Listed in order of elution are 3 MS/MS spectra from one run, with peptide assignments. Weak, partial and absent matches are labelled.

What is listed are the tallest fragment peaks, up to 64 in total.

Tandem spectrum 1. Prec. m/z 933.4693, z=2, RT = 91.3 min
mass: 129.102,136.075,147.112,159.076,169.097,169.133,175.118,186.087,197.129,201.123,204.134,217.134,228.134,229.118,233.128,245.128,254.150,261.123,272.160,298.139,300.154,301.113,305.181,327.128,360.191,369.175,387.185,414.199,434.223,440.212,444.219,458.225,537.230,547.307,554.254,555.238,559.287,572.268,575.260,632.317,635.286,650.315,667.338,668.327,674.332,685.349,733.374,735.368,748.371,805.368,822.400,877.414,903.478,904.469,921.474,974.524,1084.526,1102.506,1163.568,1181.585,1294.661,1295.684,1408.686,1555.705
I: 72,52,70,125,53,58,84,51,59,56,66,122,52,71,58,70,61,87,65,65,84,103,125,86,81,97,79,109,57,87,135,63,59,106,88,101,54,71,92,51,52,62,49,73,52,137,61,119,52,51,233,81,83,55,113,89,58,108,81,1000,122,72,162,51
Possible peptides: {"VLPFSDTMAGLTNEELK via the M+1 peak": "more likely than not"}
Interpreted peaks: y1-H2O+ 129.102, y1+ 147.112, y5+ 632.317, y6+ 733.374, y8+ 903.478, y9+ 974.524, y13+ 1408.686, y14+ 1555.705

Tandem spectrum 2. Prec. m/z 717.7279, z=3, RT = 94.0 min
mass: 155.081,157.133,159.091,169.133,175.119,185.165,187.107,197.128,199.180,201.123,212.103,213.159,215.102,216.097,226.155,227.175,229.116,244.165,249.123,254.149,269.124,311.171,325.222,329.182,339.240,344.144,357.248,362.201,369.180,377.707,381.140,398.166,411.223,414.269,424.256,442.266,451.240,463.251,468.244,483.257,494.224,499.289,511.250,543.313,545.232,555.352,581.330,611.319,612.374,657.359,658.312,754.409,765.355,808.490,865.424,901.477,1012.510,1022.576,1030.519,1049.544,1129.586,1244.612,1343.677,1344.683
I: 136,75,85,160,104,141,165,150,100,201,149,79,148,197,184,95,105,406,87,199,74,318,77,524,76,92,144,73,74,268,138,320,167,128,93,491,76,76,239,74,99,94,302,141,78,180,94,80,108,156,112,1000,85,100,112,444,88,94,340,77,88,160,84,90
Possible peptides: {"ISQIIGPVVDVEFPNGELPK": "almost certain"}
Calculated mass: 2150.1623 Da
Order not fixed by the main ion series: I1-S2, P7-V8, G16-E17, P19-K20
Interpreted peaks: int GP 155.081, int PV-CO 169.133, int VD-CO 187.107, int PV 197.128, int II-CO 199.180, b2+ 201.123, int PN 212.103, int VD 215.102, int SQ 216.097, y2-H2O+ 226.155, int II 227.175, int VE 229.116, y2+ 244.165, int GPV 254.149, int PNG 269.124, b3-H2O+ 311.171, b3+ 329.182, y3-H2O+ 339.240, int DVE 344.144, y3+ 357.248, y7++ 377.707, int PNGE 398.166, int PVVD 411.223, a4+ 414.269, b4-H2O+ 424.256, b4+ 442.266, y8++ 451.240, int PNGEL 511.250, y5+ 543.313, b5+ 555.352, b6+ 612.374, y6+ 657.359, y7+ 754.409, b8+ 808.490, y8+ 901.477, y9-H2O+ 1012.510, y9+ 1030.519, y10+ 1129.586, y11+ 1244.612, y12+ 1343.677, y12+ 13C 1344.683

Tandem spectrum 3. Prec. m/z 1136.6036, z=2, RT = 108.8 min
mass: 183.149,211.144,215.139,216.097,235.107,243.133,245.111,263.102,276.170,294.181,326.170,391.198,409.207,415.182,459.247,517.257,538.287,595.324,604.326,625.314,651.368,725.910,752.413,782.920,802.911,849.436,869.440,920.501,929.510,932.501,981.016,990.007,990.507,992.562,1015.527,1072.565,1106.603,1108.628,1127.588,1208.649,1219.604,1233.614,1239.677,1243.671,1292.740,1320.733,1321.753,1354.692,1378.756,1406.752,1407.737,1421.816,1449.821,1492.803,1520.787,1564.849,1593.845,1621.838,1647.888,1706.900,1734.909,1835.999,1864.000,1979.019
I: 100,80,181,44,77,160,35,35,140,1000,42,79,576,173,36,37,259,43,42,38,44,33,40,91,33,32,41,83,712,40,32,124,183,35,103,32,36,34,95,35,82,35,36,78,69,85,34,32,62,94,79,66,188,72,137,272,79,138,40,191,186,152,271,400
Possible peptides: {"LEGDPLM[+15.9949]IK[+42.0470]GFYNTLLDFK": "less likely"}
Interpreted peaks: int PL-CO 183.149, int PL 211.144, a2+ 215.139, int NT 216.097, int DF-CO 235.107, b2+ 243.133, int DF 263.102, y2-H2O+ 276.170, y2+ 294.181, int DPL 326.170, y3-H2O+ 391.198, y3+ 409.207, b4+ 415.182, b6+ 625.314, y15-H2O++ 920.501, y15++ 929.510, b16++ 932.501, b17-H2O++ 981.016, b17++ 990.007, b17++ 13C 990.507, y17++ 1015.527, p-H2O++ 1127.588, y13+ 1647.888, a16+ 1835.999, b16+ 1864.000, b17+ 1979.019

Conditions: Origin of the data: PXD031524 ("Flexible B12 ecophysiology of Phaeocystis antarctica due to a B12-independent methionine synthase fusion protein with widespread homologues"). The sample derives from Phaeocystis antarctica. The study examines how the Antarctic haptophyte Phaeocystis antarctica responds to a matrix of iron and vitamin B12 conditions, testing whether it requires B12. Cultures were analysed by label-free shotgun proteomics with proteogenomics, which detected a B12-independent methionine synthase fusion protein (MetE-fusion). Peptides were produced with trypsin as the protease. Mass spectrometer: Q Exactive.